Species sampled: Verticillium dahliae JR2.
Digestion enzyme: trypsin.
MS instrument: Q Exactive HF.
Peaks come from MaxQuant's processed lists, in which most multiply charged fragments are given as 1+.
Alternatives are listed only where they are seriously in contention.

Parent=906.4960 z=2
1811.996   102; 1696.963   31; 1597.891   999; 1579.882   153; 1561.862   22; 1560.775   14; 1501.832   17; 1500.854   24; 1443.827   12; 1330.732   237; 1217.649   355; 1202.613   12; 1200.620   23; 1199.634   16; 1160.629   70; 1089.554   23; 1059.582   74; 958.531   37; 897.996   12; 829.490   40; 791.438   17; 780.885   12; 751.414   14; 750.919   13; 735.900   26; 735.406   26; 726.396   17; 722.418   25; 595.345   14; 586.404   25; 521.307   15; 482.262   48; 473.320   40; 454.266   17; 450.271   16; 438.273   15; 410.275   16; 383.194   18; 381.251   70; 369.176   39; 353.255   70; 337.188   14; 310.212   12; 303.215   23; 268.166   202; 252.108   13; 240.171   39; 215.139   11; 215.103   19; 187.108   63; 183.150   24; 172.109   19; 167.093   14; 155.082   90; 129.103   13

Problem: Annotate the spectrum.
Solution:
303.215,y2
473.320,y4
586.404,y5
829.490,y7
958.531,y8
1059.582,y9
1160.629,y10
1217.649,y11
1330.732,y12
1443.827,y13
722.418,y13++
750.919,y14++
1597.891,y15
1696.963,y16
215.103,b2
369.176,b4
482.262,b5
595.345,b6
129.103,y1-H2O
1199.634,y11-H2O
1200.620,y11-NH3
1579.882,y15-H2O
735.406,b8-H2O
187.108,a2
454.266,a5
1811.996,prec
155.082,internal-PG
268.166,internal-PGL
381.251,internal-PGLL
438.273,internal-PGLLG
751.414,y14++ 13C

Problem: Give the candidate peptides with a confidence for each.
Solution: {"DVPGLLGTTENELGIRK": "99%"}

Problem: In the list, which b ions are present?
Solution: b2, b4, b5 and b6.